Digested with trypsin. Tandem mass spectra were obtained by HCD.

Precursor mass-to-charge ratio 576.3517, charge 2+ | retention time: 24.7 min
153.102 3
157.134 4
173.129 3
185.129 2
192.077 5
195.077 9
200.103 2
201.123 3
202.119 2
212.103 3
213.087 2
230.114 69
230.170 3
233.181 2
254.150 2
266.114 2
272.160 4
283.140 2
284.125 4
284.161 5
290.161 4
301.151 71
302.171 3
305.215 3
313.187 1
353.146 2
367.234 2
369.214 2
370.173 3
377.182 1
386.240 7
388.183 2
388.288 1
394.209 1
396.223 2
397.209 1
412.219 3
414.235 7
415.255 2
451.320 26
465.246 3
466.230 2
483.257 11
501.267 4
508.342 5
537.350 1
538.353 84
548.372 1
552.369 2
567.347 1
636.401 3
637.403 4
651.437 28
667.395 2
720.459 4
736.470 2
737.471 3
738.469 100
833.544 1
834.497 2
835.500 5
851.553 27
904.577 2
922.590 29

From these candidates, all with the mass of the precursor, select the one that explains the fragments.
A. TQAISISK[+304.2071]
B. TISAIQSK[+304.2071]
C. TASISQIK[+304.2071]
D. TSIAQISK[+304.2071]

A - TQAISISK[+304.2071]. Series b and y, matched ions: 10 for A, 3 for B, 1 for C and 5 for D.

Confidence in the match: high
Annotated peaks: 451.320 is y1 | 538.353 is y2 | 651.437 is y3 | 738.469 is y4 | 851.553 is y5 | 922.590 is y6 | 230.114 is b2 | 301.151 is b3 | 414.235 is b4 | 501.267 is b5 | 720.459 is y4-H2O | 833.544 is y5-H2O | 904.577 is y6-H2O | 212.103 is b2-H2O | 213.087 is b2-NH3 | 283.140 is b3-H2O | 284.125 is b3-NH3 | 396.223 is b4-H2O | 397.209 is b4-NH3 | 483.257 is b5-H2O | 202.119 is a2 | 386.240 is a4 | 567.347 is parent-H2O^2 | 157.134 is AI-CO internal | 173.129 is IS-CO internal | 185.129 is AI internal | 200.103 is QA internal | 201.123 is IS internal | 254.150 is AIS-H2O internal | 272.160 is AIS internal | 313.187 is QAI internal | 305.215 is whole tag